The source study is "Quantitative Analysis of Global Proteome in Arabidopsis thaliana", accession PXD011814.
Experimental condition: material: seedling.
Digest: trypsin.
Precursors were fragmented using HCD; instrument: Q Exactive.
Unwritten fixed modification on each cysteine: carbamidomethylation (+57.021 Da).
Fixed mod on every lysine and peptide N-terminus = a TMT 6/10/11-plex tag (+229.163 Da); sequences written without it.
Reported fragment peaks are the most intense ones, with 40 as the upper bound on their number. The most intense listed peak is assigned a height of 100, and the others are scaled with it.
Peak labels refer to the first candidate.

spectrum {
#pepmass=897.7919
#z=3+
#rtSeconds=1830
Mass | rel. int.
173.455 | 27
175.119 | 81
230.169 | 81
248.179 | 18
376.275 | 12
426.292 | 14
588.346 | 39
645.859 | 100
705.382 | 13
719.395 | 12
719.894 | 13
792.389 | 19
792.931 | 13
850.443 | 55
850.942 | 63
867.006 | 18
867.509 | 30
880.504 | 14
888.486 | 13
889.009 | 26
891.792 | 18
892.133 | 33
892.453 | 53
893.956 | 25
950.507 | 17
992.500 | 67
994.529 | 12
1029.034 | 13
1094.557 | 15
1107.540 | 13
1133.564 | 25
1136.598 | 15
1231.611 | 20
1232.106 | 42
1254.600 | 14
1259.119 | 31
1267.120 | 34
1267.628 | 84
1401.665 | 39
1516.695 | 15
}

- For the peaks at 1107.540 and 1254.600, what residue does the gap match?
  Measured gap 147.060 versus residue mass 147.068: a match to phenylalanine (F).

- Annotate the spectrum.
  175.119 -> y1 +R; 792.389 -> y7; 992.500 -> y9 +SL; 1107.540 -> y10 +D; 1254.600 -> y11 +F; 1401.665 -> y12 +F; 1516.695 -> y13 +D; 1133.564 -> y17++; 426.292 -> b2 +PV; 588.346 -> b6++; 645.859 -> b7++ +D; 719.395 -> b8++ +F; 792.931 -> b9++ +F; 850.443 -> b10++ +D; 893.956 -> b11++ +S; 950.507 -> b12++ +L; 1094.557 -> b15++ +SSN; 1259.119 -> b18++ +TID; 1029.034 -> b14-NH3++; 891.792 -> p-H2O+++; 892.133 -> p-NH3+++; 230.169 -> tag ion; 719.894 -> b8++ iso1; 850.942 -> b10++ iso1

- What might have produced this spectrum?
  PVYNKDDFFDSLSSNTIDR (confident, 99%)

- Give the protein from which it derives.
  Protein decapping 5 (DCP5, Q9C658), residues 512 to 530; the same sequence is also encoded elsewhere (other genes: 1).